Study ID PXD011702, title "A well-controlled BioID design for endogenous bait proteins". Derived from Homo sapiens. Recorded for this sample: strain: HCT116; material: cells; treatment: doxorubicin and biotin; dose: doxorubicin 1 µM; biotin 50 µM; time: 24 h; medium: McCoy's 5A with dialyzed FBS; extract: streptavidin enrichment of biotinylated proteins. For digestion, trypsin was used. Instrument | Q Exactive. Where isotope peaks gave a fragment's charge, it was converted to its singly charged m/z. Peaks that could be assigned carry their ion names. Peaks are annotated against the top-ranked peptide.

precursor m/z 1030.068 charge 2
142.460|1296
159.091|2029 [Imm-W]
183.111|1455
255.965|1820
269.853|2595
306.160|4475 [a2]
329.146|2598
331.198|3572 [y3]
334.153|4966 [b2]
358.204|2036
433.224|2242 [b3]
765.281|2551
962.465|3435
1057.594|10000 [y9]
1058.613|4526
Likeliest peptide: WFVLDDILPFLQQIPSK
Confidence in the match: 90%
Not ruled out: nothing close
Molecular formula: C101H151N21O25; Theoretical neutral mass: 2058.1190 Da; Share of listed intensity explained: 55%; Bonds covered: 4 of 16; Source protein: SCY1-like protein 2 (SCYL2, Q6P3W7); Protein positions: 522-538; Measured neutral mass: 2058.121 Da